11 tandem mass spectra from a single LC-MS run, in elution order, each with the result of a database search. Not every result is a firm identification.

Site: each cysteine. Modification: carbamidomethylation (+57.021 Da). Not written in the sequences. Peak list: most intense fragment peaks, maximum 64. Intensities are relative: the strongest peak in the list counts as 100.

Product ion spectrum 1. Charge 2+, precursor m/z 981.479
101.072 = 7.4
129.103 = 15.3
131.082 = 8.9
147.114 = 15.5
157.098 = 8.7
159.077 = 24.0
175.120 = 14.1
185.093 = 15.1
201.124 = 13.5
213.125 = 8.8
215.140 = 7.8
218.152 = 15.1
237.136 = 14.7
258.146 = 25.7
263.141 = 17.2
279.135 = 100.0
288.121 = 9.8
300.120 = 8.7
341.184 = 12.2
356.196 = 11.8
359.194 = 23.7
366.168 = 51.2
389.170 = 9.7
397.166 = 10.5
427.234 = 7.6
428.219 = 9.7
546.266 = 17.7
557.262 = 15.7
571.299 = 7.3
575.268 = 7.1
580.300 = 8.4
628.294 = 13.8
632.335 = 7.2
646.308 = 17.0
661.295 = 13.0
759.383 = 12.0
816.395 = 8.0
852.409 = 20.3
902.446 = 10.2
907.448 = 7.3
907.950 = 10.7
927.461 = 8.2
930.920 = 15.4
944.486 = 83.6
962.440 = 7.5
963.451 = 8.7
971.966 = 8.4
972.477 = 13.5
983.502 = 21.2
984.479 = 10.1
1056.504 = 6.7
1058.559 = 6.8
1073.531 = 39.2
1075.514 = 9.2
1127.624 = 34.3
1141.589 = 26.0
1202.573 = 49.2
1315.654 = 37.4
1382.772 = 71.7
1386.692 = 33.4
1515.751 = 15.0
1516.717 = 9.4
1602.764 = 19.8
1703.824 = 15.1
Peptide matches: {"SAVTSEALEEPSQREEAK selected as M+1": "very strong, 99%"}
Taxon: Candida albicans
Identified fragments:
944.486,y8
1202.573,y10
1073.531,y9
1315.654,y11
1386.692,y12
258.146,b3
159.077,b2
359.194,b4
852.409,y15++
1602.764,y14
646.308,b7
557.262,b6-H2O
147.114,y1
129.103,y1-H2O
185.093,internal PS
218.152,y2
1703.824,y15
1515.751,y13
628.294,b7-H2O
972.477,parent-NH3++
201.124,y2-NH3
341.184,b4-H2O
759.383,b8
288.121,internal SEA
389.170,internal TSEA
428.219,b5-H2O
131.082,a2
157.098,internal PS-CO
971.966,parent-H2O++
927.461,y8-NH3
101.072,immonium Q
632.335,y5
575.268,b6
1056.504,y9-NH3

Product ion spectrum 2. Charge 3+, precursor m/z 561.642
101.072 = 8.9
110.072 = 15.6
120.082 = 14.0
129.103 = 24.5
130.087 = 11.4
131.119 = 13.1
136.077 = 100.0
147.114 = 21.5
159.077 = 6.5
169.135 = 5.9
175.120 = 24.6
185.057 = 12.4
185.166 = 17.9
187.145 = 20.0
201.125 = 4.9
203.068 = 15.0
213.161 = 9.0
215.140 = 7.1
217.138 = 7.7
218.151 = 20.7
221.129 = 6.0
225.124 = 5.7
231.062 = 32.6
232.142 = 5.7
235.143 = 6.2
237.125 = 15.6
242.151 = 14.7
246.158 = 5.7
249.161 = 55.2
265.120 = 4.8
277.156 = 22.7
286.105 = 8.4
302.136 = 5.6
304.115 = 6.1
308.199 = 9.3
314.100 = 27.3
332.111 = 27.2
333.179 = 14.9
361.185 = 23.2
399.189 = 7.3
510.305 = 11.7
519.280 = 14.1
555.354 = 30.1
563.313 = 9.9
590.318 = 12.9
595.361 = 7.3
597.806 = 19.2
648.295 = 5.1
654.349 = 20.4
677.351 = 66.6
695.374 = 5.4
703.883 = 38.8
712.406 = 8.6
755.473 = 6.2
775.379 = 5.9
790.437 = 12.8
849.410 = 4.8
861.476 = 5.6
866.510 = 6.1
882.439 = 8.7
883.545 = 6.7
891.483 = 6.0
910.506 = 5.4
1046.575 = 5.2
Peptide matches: {"YIVLASHLGRPN[Deamidated]GER": "moderate, 75%"}
Identified fragments:
136.077,immonium Y
249.161,a2
703.883,y13++
175.120,y1
361.185,y3
277.156,b2
654.349,y12++
597.806,y11++
110.072,immonium H
695.374,y13-NH3++

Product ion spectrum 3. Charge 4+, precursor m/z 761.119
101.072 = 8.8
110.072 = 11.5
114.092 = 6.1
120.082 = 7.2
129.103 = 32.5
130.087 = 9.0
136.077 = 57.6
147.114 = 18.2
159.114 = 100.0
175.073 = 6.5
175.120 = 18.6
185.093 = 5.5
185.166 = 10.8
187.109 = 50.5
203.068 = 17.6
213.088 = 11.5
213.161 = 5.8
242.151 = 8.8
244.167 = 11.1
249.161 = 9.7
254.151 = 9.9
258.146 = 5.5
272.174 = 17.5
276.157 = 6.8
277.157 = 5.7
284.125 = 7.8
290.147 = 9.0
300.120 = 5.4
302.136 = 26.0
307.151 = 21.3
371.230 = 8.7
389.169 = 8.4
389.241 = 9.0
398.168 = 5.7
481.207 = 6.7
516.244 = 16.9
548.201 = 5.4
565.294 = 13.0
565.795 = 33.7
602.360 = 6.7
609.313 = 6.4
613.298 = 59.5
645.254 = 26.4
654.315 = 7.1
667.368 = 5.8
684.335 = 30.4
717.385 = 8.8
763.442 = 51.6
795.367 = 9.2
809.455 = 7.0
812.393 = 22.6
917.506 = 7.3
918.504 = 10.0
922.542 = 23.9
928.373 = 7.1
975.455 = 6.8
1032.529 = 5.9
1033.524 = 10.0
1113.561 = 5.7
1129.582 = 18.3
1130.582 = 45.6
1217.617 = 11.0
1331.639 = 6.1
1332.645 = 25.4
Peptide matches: {"LKEPQGVGLPPDGYDPGENTYQAPPEDR selected as M+2": "strong, 85%"}
Taxon: Candida albicans
Identified fragments:
613.298,y5
136.077,immonium Y
684.335,y6
645.254,internal PPDGYD
922.542,b9
812.393,y7
307.151,y5++
175.120,y1
516.244,y4
795.367,y7-NH3
290.147,y2
717.385,b14-H2O++
101.072,immonium Q
371.230,b3
284.125,internal PGE
809.455,b8
975.455,y8
398.168,internal PGEN
548.201,internal PDGYD

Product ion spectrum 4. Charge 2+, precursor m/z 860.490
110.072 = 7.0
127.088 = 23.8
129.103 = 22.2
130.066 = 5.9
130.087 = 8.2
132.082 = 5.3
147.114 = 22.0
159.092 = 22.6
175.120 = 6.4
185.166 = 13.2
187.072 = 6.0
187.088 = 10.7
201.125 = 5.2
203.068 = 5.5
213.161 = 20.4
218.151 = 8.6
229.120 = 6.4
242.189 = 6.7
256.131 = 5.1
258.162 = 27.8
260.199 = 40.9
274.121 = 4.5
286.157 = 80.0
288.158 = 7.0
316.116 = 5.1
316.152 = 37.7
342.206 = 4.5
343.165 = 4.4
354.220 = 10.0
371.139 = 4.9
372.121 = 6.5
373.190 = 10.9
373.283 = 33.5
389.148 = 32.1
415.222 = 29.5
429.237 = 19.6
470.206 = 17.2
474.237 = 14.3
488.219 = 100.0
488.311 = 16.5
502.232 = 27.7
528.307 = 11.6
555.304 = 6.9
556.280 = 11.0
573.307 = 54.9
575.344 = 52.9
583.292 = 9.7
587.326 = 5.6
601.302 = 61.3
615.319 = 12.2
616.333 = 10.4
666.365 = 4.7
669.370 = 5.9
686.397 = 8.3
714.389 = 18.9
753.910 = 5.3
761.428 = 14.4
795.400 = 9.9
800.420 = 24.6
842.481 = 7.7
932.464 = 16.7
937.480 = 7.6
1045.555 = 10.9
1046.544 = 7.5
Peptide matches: {"VLVQDLLHPSPATEAK selected as M+2": "moderate, 80%"}
Identified fragments:
800.420,y8
129.103,y1-H2O
147.114,y1
213.161,b2
185.166,a2
616.333,y6
218.151,y2
130.087,y1-NH3
937.480,y9
110.072,immonium H
201.125,y2-NH3

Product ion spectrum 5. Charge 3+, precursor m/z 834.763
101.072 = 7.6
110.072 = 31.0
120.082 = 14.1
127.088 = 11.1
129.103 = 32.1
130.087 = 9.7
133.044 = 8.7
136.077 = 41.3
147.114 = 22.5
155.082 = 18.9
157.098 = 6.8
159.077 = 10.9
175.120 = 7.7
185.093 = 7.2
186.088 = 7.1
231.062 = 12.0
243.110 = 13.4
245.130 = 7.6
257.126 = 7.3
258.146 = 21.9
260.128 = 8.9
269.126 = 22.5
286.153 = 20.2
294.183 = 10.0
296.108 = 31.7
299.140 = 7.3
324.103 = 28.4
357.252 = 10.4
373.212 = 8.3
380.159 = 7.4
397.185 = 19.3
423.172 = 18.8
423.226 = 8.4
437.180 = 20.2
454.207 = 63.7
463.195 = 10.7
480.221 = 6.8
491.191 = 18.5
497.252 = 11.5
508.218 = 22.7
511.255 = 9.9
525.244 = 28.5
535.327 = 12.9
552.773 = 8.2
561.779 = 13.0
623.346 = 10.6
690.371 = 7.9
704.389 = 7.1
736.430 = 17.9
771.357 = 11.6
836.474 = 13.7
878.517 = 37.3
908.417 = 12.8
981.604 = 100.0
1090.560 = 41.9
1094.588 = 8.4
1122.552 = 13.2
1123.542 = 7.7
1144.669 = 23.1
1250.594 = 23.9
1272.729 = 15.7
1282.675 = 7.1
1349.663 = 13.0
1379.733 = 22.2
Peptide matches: {"DN[Deamidated]SEKPVHLTPSTSEPFVGLAFK selected as M+1": "strong, 90%"}
Taxon: Candida albicans
Identified fragments:
878.517,y8
129.103,y1-H2O
110.072,immonium H
147.114,y1
1379.733,y13
120.082,immonium F
1122.552,b10
561.779,b10++
535.327,y5
908.417,b8
231.062,b2
771.357,b7
294.183,y2
511.255,b9++
130.087,y1-NH3
1094.588,y10
552.773,b10-H2O++
690.371,y13++
1282.675,y12

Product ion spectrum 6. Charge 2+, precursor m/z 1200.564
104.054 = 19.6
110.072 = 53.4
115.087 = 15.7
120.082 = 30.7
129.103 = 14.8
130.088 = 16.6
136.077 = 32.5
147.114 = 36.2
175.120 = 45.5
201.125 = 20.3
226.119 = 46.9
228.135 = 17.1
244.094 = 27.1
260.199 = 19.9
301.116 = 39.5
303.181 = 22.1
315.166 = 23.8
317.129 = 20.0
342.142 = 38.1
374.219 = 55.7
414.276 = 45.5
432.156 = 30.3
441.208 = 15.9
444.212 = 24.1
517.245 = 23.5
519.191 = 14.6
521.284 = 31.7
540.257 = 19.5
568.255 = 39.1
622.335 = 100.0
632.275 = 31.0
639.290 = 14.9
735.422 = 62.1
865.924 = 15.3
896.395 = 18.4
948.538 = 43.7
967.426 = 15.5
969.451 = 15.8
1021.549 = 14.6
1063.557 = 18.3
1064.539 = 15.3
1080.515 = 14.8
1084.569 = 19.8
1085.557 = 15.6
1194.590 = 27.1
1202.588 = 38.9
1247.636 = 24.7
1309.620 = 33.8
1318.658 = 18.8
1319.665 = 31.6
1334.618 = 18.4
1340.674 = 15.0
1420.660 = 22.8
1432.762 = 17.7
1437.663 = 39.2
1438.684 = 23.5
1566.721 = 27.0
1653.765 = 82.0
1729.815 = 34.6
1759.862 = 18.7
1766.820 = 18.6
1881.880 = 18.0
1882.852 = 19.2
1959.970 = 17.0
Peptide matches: {"ISMGQDISEQDMDNVITFAQR selected as M+2": "very strong, 99%"}
Taxon: Candida albicans
Identified fragments:
622.335,y5
1653.765,y14
735.422,y6
374.219,y3
175.120,y1
948.538,y8
301.116,internal GQD
1437.663,y12
1309.620,y11
521.284,y4
632.275,b6
120.082,immonium F
432.156,internal MGQD
244.094,internal QD
1194.590,y10
1566.721,y13
444.212,internal QDIS
517.245,b5
1420.660,y12-NH3
303.181,y2
201.125,b2
317.129,internal MGQ
104.054,immonium M
1766.820,y15
1063.557,y9
1881.880,y16

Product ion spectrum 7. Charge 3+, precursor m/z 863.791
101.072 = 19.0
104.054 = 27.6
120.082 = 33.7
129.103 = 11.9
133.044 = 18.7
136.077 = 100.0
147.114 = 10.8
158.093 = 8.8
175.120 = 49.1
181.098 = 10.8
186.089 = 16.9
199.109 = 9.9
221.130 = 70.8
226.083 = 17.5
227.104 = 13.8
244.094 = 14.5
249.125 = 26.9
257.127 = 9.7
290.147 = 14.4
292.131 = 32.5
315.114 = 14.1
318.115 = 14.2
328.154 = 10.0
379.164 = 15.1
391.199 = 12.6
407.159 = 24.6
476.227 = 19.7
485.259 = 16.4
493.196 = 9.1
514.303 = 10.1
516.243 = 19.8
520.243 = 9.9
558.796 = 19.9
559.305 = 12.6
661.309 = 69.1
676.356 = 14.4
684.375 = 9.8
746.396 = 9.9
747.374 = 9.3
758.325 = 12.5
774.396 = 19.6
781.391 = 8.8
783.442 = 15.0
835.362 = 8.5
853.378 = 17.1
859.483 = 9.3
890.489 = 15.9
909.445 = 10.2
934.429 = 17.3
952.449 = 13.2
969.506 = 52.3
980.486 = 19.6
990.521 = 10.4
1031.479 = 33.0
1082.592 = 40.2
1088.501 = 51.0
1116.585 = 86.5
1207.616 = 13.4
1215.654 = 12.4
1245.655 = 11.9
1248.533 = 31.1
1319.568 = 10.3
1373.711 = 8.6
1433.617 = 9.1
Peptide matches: {"KGIEAAGGVADIYQVPETLSDDVLK selected as M+1": "strong, 90%"}
Taxon: Candida albicans
Identified fragments:
136.077,immonium Y
1116.585,y10
969.506,b11
1082.592,b12
558.796,y10++
101.072,immonium Q
186.089,internal AGG
485.259,b11++
890.489,y8
783.442,b9
676.356,y6
391.199,internal YQV
1215.654,y11
1245.655,b13
129.103,y1-H2O
147.114,y1
328.154,internal PET
520.243,internal DIYQ
684.375,b8
257.127,internal AAGG
1373.711,b14

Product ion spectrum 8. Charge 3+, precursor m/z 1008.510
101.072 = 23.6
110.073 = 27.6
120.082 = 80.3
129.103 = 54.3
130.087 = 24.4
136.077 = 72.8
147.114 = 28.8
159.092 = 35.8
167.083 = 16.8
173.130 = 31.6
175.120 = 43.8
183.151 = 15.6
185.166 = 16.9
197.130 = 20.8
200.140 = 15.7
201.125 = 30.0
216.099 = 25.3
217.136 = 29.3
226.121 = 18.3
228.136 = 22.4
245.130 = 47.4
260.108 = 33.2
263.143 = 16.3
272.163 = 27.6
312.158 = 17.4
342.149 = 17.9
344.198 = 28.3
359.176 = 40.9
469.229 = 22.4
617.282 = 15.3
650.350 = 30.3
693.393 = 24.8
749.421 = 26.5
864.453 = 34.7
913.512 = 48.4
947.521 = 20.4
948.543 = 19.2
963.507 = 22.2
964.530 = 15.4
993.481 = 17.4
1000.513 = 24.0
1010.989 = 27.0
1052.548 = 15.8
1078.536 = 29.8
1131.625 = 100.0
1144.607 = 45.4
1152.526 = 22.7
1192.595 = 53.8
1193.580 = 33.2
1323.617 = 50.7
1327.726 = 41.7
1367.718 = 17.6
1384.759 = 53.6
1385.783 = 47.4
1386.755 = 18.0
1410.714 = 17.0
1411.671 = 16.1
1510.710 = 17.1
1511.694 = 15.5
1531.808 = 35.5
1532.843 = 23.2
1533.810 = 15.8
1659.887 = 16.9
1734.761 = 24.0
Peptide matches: {"KVLSANTQAPFNIESVMNDVDVSSSLTR selected as M+1": "weak, 50%", "KVLSANTQAPFN[Deamidated]IESVMNDVDVSSSLTR": "very weak, 30%", "KVLSANTQAPFNIESVMN[Deamidated]DVDVSSSLTR": "very weak, 10%"}
Taxon: Candida albicans
Identified fragments (best match):
120.082,immonium F
1192.595,y11
1384.759,b13
1323.617,y12
913.512,b9
175.120,y1
359.176,internal PFN
864.453,y8
650.350,y6
1078.536,y10
272.163,internal LSA
749.421,y7
101.072,immonium Q
963.507,y9
1367.718,b13-NH3

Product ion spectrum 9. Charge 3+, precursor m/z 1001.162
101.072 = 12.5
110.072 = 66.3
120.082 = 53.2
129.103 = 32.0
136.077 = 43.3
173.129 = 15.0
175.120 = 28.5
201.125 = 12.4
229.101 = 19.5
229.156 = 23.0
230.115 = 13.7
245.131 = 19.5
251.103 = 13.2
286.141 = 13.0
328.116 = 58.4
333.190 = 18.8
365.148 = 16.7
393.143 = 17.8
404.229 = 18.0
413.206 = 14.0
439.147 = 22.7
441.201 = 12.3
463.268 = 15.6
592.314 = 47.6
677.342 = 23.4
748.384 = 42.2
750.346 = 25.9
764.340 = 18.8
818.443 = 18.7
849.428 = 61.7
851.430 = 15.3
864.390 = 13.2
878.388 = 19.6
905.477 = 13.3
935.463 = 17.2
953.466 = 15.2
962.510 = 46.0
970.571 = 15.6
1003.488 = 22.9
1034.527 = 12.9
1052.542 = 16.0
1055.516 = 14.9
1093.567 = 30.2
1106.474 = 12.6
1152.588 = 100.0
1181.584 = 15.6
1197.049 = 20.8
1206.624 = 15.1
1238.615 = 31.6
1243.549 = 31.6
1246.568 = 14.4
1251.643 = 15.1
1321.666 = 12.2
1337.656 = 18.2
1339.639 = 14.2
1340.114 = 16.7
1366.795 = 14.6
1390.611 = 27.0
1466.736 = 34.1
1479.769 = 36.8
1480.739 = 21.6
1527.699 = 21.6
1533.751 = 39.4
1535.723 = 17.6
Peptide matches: {"LSLHEPYTVE[Methyl]GVEPDDLMLTACLAASR": "very weak, 30%", "LSLHE[Methyl]PYTVEGVEPDDLMLTACLAASR": "very weak, 30%", "LSLHEPYTVEGVE[Methyl]PDDLMLTACLAASR": "very weak, 20%"}
Identified fragments (best match):
110.072,immonium H
849.428,y8
328.116,internal PDD
592.314,b10++
962.510,y9
136.077,immonium Y
748.384,y7
1533.751,y14
1093.567,y10
175.120,y1
677.342,y6
333.190,y3
404.229,y4
173.129,a2
230.115,internal AAS
286.141,internal GVE
201.125,b2
441.201,internal VEPD
1321.666,y12

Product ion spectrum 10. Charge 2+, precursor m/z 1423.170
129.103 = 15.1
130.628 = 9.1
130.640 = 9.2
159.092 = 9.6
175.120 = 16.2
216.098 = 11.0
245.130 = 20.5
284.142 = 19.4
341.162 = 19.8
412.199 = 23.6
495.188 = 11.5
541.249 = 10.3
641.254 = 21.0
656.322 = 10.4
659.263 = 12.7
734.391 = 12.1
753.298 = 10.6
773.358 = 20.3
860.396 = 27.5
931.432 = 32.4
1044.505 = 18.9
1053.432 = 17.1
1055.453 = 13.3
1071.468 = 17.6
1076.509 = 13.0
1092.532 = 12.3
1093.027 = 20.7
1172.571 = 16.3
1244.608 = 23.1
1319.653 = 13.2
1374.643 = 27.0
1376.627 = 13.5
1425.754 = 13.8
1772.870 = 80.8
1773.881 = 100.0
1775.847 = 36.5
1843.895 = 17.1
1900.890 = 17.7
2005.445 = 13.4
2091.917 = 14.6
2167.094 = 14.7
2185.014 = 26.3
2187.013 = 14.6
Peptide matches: {"EATNNEPWGAPSTLMAQIASGTYNYR selected as M+3": "strong, 90%"}
Taxon: Candida albicans
Identified fragments:
1773.881,y16 13C
1772.870,y16
931.432,y8
860.396,y7
1374.643,y12
412.199,internal PWGA
641.254,b6-H2O
1093.027,y20++ 13C
773.358,y6
341.162,internal PWG
1044.505,y9
1900.890,y18
1053.432,b10-NH3
1843.895,y17
1172.571,y10
175.120,y1
659.263,b6
1092.532,y20++
216.098,internal ASG
159.092,immonium W

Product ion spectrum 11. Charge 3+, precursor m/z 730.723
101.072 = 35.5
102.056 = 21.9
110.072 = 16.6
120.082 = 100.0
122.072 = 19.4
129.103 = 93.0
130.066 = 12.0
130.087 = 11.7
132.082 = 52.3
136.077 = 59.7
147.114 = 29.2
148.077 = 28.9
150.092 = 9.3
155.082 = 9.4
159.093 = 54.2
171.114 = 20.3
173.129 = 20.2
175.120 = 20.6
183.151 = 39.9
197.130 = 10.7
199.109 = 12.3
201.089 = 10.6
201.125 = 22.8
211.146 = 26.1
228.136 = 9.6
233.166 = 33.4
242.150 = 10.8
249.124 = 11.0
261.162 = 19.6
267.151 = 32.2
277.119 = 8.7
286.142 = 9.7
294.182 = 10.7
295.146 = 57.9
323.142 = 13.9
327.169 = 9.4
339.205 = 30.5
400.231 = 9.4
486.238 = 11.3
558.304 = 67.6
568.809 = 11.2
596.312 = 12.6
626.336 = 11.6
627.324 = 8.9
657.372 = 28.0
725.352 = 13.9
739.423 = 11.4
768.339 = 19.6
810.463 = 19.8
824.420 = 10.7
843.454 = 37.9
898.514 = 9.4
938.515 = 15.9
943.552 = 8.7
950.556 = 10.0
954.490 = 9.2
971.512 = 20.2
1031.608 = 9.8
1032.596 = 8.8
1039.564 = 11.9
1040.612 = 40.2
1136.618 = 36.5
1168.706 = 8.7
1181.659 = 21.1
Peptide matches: {"FIEDYLQVPIQWVGTGPAR selected as M+1": "strong, 90%"}
Taxon: Candida albicans
Identified fragments:
120.082,immonium F
558.304,y6
136.077,immonium Y
159.093,immonium W
843.454,y8
101.072,immonium Q
233.166,a2
339.205,internal PIQ
657.372,y7
102.056,immonium E
1181.659,y11
175.120,y1
971.512,y9
261.162,b2
400.231,y4
327.169,internal TGPA
954.490,y9-NH3

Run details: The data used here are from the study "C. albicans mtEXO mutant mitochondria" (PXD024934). The sample originates from Candida albicans. Digest: trypsin. Instrument: LTQ Orbitrap Elite; fragmentation: HCD.